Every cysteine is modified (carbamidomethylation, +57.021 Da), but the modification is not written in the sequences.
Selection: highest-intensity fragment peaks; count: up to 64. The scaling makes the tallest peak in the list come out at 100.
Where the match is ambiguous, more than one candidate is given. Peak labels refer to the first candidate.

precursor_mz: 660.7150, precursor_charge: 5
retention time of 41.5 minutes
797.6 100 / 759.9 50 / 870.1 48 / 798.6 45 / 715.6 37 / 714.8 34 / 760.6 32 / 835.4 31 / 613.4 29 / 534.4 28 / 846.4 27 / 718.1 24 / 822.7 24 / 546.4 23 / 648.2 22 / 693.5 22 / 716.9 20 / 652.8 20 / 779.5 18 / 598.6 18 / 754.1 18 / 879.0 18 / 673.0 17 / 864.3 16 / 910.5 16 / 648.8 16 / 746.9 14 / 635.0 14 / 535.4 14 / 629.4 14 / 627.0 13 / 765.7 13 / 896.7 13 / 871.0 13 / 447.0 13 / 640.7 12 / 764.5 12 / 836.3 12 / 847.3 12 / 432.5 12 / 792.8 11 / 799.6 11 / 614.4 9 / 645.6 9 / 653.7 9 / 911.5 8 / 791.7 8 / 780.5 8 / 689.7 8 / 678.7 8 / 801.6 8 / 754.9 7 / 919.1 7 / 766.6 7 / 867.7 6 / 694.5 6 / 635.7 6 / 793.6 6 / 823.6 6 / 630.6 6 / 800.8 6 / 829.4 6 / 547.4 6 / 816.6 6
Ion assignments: none made
Proposed sequence: none found
Measured neutral mass: 3298.539 Da

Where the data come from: The study makes linker histone H1.2 carrying ubiquitin at defined lysines (K17, K64, K206) by click chemistry. It maps the ubiquitin-dependent interactome in HEK 293T lysate by affinity purification-MS and checks the products by intact-mass and peptide MS. The one deposited run is an intact-mass measurement on a micrOTOF II. Conditions of this sample: method: intact protein mass, micrOTOF II ESI-TOF. Proteolysis was carried out with trypsin. Note that fragmentation was by CID. Fragments were measured at unit resolution, so match them within 0.5 m/z.